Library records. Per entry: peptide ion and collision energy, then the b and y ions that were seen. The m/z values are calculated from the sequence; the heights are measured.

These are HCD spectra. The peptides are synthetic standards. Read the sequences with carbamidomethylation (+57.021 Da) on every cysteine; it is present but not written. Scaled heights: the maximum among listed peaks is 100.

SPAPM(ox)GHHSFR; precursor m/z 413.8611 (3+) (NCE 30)
175.119 11 y1
185.092 27 b2
256.129 9 b3
273.643 9 y4(2+)
322.187 4 y2
342.172 5 y5(2+)
370.683 7 y6(2+)
409.219 17 y3
444.201 11 y7(2+)
492.727 100 y8(2+)
528.246 29 y9(2+)
546.278 23 y4
576.772 2 y10(2+)
683.337 6 y5
740.359 23 y6
887.394 5 y7

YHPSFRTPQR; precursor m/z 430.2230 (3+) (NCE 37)
175.119 29 y1
301.130 50 b2
303.178 1 y2
329.193 1 y5(2+)
400.230 12 y3
402.727 4 y6(2+)
446.243 10 y7(2+)
494.770 100 y8(2+)
501.278 11 y4
563.299 3 y9(2+)

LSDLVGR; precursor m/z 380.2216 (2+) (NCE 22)
175.119 2 y1
201.123 37 b2
232.140 14 y2
316.150 16 b3
323.680 2 y6(2+)
331.209 27 y3
429.234 3 b4
444.293 25 y4
559.320 100 y5
646.352 91 y6

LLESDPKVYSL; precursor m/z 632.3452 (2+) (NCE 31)
132.102 20 y1
219.134 32 y2
227.175 69 b2
356.218 14 b3
382.197 4 y3
558.277 5 b5
706.413 100 y6
882.493 10 b8
908.472 20 y8
1037.515 48 y9
1045.556 10 b9
1132.589 5 b10
1150.599 9 y10

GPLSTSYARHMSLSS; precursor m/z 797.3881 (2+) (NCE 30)
155.081 81 b2
193.082 13 y2
268.166 35 b3
355.198 25 b4
456.245 6 b5
524.238 6 y5
535.773 27 b10(2+)
543.277 2 b6
569.769 2 y10(2+)
601.293 50 b11(2+)
620.293 6 y11(2+)
644.809 100 b12(2+)
661.297 15 y6
663.809 27 y12(2+)
701.351 58 b13(2+)
720.351 6 y13(2+)
744.867 50 b14(2+)
768.877 12 y14(2+)
817.398 17 y7
888.436 33 y8
933.479 19 b9
1051.499 29 y9
1070.538 19 b10
1138.531 60 y10
1201.578 15 b11
1239.579 58 y11
1288.610 4 b12
1326.611 67 y12
1439.695 21 y13